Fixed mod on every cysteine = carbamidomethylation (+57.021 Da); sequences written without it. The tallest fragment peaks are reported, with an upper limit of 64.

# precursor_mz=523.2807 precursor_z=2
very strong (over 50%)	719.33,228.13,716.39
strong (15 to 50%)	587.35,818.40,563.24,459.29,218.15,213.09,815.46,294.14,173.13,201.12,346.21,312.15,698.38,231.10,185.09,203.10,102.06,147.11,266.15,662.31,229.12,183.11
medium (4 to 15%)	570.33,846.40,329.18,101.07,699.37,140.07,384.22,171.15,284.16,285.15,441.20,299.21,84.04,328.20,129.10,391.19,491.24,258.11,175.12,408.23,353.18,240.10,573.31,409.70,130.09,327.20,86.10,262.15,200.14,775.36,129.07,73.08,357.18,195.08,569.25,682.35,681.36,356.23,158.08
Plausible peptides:
1. ETVEQLQAK (confident, 99%)
Mods: none
Precursor error: +1.6 ppm
Intensity explained: 49%
Cleavages seen: 7 of 8
Source protein: Protein FAM76B (FAM76B, Q5HYJ3)
Order not shown by the fragments: E1-T2
Peak assignments:
716.39 → y6
587.35 → y5
459.29 → y4
218.15 → y2
213.09 → b2-H2O
815.46 → y7
201.12 → y2-NH3
346.21 → y3
312.15 → b3-H2O
698.38 → y6-H2O
231.10 → b2
203.10 → a2
102.06 → a1
147.11 → y1
229.12 → int(VE)
570.33 → y5-NH3
329.18 → y3-NH3
101.07 → Q immonium
441.20 → b4-H2O
84.04 → E-H2O immonium
328.20 → y3-H2O
129.10 → y1-H2O
258.11 → int(EQ)
408.23 → y7++
240.10 → int(EQ-H2O)
130.09 → y1-NH3
86.10 → L/I immonium
200.14 → y2-H2O
357.18 → int(VEQ)
569.25 → b5-H2O

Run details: organism=Homo sapiens. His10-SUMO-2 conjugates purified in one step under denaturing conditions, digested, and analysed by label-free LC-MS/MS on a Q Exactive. Sample details: strain: U2OS; treatment: untreated; time: 0 h; extract: His10-SUMO-2 conjugate purification (denaturing). Enzyme: trypsin. Fragmentation technique: HCD.